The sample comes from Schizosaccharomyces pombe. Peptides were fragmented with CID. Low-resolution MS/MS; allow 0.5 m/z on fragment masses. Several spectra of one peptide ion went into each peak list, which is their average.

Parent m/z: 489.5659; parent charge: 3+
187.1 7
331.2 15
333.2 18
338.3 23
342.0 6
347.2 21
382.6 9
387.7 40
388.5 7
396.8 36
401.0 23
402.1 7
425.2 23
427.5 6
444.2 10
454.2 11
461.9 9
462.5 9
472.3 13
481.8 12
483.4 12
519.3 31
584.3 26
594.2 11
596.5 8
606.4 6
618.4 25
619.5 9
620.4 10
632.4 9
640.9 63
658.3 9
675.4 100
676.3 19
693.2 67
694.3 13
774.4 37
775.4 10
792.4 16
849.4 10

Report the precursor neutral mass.
1465.676 Da; that is (m/z − 1.00728) times 3.

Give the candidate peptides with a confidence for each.
DAPM(+15.99)YVVGVNEEK, near certain

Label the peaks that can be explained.
- 519.3: y4+
- 618.4: y5+
- 675.4: y6+
- 774.4: y7+
- 387.7: y7++
- 640.9: y11++
- 187.1: b2+
- 594.2: b5+
- 693.2: b6+
- 347.2: b6++
- 792.4: b7+
- 396.8: b7++
- 849.4: b8+
- 425.2: b8++
- 596.5: b11++
- 658.3: y6-NH3+
- 338.3: y6++ or b6-H2O++
- 619.5: y5+ isotope
- 694.3: b6+ isotope
- 775.4: y7+ isotope

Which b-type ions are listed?
b2, b5, b6, b7, b8 and b11.